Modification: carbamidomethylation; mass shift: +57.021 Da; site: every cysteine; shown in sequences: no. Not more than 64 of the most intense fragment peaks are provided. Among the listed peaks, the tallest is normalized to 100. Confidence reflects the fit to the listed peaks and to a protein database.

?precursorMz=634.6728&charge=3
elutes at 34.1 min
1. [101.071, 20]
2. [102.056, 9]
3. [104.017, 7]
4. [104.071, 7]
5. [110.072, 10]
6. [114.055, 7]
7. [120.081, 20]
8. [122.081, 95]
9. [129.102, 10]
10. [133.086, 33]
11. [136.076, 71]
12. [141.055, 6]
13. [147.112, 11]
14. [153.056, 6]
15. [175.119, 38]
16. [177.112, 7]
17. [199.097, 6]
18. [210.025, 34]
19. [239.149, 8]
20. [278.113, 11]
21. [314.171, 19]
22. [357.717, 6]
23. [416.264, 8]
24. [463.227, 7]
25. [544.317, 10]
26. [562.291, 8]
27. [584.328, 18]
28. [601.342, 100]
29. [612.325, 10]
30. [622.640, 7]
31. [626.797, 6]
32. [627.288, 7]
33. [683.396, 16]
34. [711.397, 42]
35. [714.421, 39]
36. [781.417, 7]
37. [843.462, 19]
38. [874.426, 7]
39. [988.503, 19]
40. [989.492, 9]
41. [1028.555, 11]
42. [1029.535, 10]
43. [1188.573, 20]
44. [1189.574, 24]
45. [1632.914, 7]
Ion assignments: -
Best hit: no confident match
Precursor neutral mass: 1900.997 Da

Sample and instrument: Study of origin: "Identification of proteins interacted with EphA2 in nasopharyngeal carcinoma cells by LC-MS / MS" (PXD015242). Sample from Homo sapiens. Recorded for this sample: strain: 5-8F nasopharyngeal carcinoma cell line; material: cell lysate; health: nasopharyngeal carcinoma; extract: anti-EphA2 co-immunoprecipitate, SDS-PAGE in-gel tryptic digest. Enzyme used for proteolysis: trypsin. Spectra were acquired by HCD fragmentation; the instrument was Q Exactive.